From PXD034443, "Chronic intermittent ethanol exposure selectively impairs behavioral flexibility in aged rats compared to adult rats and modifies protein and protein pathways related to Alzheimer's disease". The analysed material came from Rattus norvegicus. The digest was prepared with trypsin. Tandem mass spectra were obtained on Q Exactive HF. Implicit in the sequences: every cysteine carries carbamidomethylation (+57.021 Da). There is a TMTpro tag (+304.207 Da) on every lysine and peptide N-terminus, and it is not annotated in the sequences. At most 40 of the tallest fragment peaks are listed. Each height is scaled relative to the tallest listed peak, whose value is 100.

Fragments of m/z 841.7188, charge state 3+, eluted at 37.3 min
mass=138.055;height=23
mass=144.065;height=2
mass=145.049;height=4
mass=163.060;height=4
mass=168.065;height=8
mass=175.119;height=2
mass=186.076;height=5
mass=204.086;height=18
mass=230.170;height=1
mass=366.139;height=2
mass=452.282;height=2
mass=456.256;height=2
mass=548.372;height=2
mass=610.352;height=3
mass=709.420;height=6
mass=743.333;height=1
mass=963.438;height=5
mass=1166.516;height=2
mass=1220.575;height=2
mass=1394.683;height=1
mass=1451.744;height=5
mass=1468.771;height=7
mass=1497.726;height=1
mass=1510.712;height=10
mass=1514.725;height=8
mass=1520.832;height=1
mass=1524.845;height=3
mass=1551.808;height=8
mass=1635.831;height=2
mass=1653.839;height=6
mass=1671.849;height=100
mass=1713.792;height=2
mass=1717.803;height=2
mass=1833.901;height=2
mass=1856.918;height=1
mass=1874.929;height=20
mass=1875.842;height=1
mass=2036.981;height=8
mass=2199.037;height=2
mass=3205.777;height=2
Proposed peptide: FGTVPN(HexNAc2Hex4)GSTER
Confidence: very likely, 90%
Close rivals: none
Molecular formula: C97[13C]7H168N18[15N]2O51
Calculated mass: 2522.1343 Da
Explained intensity: 73%
Bonds covered: 4 of 10
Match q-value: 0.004
Fragment assignments: 1671.849 is Y1, 138.055 is oxonium HexNAc fragment, 1874.929 is Y2, 204.086 is oxonium HexNAc, 168.065 is oxonium HexNAc-2H2O, 2036.981 is Y3, 1468.771 is Y0, 709.420 is b4, 186.076 is oxonium HexNAc-H2O, 610.352 is b3, 452.282 is b1, 144.065 is oxonium HexNAc fragment, 175.119 is y1, 366.139 is oxonium HexHexNAc, 2199.037 is Y4, 743.333 is y7-NH3